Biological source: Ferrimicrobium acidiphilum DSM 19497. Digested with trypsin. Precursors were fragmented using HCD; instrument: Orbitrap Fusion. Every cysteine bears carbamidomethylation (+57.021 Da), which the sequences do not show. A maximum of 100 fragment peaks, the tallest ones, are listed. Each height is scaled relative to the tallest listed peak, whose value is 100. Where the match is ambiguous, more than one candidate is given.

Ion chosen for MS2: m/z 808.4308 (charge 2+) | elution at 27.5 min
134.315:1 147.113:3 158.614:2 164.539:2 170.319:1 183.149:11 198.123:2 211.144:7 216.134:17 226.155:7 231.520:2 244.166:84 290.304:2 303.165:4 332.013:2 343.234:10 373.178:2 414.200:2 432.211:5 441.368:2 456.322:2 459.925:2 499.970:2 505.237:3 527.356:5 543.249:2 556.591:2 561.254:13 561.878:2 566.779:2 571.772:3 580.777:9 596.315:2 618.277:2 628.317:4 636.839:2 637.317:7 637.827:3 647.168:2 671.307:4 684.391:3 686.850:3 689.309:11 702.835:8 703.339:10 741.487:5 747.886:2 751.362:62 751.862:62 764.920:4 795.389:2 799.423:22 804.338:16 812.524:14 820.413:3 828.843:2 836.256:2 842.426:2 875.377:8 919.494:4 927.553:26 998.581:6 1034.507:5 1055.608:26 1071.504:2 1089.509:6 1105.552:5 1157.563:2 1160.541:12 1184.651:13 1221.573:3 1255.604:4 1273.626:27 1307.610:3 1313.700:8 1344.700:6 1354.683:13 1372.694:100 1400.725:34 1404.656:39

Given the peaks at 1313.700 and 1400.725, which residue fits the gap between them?
The spacing of 87.025 matches serine (S), whose residue mass is 87.032.

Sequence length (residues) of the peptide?
A total of 16 residues.

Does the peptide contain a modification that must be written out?
Yes; deamidation on N8.

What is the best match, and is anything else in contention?
SKSEEGAN[+0.9840]ATLALVPK (confidence 99%)

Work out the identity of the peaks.
147.113: y1
198.123: b2-H2O
216.134: b2
226.155: y2-H2O
244.166: y2
303.165: b3
343.234: y3
414.200: b4-H2O
432.211: b4
456.322: y4
527.356: y5
561.254: b5
571.772: b12-H2O++
580.777: b12++
618.277: b6
628.317: b13-H2O++
637.317: b13++
671.307: b7-H2O
686.850: b14++
689.309: b7
741.487: y7
764.920: y15++
799.423: p-H2O++
804.338: b8
812.524: y8
875.377: b9
927.553: y9
998.581: y10
1055.608: y11
1071.504: b11-H2O
1089.509: b11
1160.541: b12
1184.651: y12
1255.604: b13-H2O
1273.626: b13
1313.700: y13
1344.700: a14
1354.683: b14-H2O
1372.694: b14
1400.725: y14

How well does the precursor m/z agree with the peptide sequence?
By calculation the m/z is 808.4305, which means an error of +0.4 ppm.